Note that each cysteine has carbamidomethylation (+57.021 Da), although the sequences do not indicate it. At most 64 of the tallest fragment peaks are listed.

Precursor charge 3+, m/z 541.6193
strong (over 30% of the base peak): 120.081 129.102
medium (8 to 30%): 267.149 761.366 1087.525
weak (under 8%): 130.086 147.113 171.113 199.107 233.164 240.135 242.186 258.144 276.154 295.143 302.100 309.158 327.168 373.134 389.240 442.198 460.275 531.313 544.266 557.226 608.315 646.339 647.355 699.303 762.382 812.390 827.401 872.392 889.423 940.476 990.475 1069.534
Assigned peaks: 147.113: y1; 276.154: y2; 389.240: y3; 460.275: y4; 531.313: y5; 646.339: y6; 761.366: y7; 889.423: y8; 990.475: y9; 1087.525: y10; 544.266: y10^2+; 608.315: y11^2+; 295.143: b2; 129.102: y1-H2O; 130.086: y1-NH3; 258.144: y2-H2O; 872.392: y8-NH3; 267.149: a2; 171.113: int PT-CO; 199.107: int PT; 242.186: int IK; 302.100: int N[Deamidated]DA; 309.158: int PTQ-H2O; 327.168: int PTQ; 373.134: int N[Deamidated]DAA; 442.198: int PTQN[Deamidated]; 557.226: int PTQN[Deamidated]D; 120.081: F immonium; 762.382: y7 iso1
Proposed peptide: FFIKPTQN[Deamidated]DAAIEK (98%)
Mods: deamidation on N8; Mass error: +0.6 ppm; Matched intensity: 94%; Cleavages seen: 12 of 13; Observed mass: 1621.836 Da; Residues whose order the peaks leave open: none

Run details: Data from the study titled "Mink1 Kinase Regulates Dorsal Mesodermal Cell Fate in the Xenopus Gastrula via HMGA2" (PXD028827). Taxonomy: Xenopus tropicalis. Recorded for this sample: material: whole embryo lysate, soluble fraction; genotype: wild type; treatment: uninjected control; time: stage 10. Analysis was carried out on LTQ Orbitrap Elite.